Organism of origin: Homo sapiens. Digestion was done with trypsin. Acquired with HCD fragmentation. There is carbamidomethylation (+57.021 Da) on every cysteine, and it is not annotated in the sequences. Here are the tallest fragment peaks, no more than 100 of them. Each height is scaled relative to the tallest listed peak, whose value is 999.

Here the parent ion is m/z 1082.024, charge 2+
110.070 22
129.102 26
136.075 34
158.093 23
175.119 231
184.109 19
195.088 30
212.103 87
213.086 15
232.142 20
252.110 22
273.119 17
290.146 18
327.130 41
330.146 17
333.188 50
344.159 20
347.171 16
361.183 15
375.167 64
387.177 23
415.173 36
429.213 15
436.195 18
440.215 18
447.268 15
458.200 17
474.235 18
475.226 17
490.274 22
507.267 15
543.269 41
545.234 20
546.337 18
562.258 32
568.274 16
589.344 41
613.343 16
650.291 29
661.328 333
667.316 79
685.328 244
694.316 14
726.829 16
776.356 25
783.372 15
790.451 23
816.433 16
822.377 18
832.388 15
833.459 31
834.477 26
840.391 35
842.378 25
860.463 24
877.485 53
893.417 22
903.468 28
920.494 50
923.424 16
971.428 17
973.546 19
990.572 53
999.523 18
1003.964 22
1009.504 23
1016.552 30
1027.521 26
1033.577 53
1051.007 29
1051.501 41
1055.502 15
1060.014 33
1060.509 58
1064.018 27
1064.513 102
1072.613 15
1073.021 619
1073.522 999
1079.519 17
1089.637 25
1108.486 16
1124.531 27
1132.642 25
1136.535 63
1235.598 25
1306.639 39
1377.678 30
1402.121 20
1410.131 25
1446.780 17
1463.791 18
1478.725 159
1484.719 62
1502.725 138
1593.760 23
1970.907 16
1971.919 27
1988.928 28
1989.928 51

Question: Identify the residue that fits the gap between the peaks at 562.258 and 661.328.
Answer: With a residue mass of 99.068, valine (V) matches the gap of 99.070.

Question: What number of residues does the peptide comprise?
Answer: It has 22 residues.

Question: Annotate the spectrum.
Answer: y(1) at 175.119, y(2) at 290.146, y(3) at 361.183, y(4) at 475.226, y(5) at 562.258, y(6) at 661.328, y(7) at 776.356, y(8) at 923.424, y(10) at 1079.519, y(11) at 1136.535, y(12) at 1235.598, y(13) at 1306.639, y(14) at 1377.678, y(15) at 1478.725, y(16) at 1593.760, b(7) at 685.328, b(11) at 1027.521, b(16) at 1502.725, b(21) at 1988.928, y(1)-NH3 at 158.093, y(2)-NH3 at 273.119, y(3)-NH3 at 344.159, y(4)-NH3 at 458.200, y(5)-NH3 at 545.234, b(7)-H2O at 667.316, b(9)-NH3 at 840.391, b(11)-H2O at 1009.504, b(13)-NH3 at 1124.531, b(16)-H2O at 1484.719, b(21)-NH3 at 1971.919, a(11) at 999.523, precursor-H2O++ at 1073.021, precursor-NH3++ at 1073.522, b(21) iso1 at 1989.928

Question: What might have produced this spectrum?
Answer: {"(ac)-RGTGGVDTAAVGGVFDVSNADR": "99%"}